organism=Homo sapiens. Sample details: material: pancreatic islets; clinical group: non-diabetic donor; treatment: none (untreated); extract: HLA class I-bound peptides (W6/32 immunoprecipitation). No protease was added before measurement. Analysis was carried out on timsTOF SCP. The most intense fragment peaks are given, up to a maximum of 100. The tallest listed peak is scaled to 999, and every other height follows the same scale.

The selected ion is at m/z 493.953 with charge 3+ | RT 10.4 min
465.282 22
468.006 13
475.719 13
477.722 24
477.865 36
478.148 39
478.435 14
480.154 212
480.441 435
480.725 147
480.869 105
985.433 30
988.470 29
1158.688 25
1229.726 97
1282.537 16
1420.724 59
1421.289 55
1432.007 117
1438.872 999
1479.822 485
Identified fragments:
1158.69 → y9
1229.73 → y10
1479.82 → parent
Assignment: SYAIKKKDELER
ID confidence: toss-up
Next best: none close
Measured neutral mass: 1478.837 Da